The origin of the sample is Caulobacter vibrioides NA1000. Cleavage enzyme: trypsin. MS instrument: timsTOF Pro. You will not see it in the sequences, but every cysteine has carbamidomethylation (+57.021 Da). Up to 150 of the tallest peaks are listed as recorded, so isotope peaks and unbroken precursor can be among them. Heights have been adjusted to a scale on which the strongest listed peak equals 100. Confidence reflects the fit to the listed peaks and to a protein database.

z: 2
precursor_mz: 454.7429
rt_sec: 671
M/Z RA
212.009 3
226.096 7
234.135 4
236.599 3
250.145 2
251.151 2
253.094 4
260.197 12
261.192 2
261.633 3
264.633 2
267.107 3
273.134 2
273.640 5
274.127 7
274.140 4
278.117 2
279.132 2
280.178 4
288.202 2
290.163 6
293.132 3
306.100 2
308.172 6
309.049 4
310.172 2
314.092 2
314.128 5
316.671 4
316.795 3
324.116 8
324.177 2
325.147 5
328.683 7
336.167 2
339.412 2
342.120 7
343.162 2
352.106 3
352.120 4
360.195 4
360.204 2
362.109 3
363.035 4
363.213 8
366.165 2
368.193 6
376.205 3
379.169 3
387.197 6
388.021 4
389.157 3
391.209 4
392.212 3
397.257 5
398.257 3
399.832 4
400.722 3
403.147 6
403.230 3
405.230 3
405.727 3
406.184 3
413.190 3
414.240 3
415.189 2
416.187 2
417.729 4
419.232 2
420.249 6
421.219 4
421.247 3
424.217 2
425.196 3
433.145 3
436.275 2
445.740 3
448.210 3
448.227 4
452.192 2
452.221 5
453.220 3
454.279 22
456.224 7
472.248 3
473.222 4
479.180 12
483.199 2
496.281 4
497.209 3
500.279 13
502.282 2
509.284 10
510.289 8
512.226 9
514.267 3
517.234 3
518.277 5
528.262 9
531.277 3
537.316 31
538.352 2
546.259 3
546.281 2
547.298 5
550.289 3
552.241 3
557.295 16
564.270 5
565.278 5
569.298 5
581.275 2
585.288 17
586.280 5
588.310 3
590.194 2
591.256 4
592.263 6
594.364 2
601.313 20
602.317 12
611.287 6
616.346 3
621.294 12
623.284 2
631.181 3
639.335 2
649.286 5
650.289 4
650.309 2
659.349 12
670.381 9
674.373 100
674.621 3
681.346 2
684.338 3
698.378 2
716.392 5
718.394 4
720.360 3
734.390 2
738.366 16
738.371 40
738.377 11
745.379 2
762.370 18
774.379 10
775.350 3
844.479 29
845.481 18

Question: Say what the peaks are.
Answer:
260.197: y2
397.257: y3
601.313: y5
738.371: y6
308.172: b3
512.226: b5
649.286: b6
325.147: b6(2+)
762.370: b7
537.316: y5-CH4SO
674.373: y6-CH4SO
290.163: b3-H2O
391.209: b4-CH4SO
448.227: b5-CH4SO
585.288: b6-CH4SO
280.178: a3
621.294: a6
445.740: precursor-H2O(2+)
398.257: y3 iso1
602.317: y5 iso1

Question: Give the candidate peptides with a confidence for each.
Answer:
1) GIHM(+15.99)GHLK - 0.98

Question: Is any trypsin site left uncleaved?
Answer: Missed sites: 0.

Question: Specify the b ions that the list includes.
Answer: b3, b5, b6 and b7.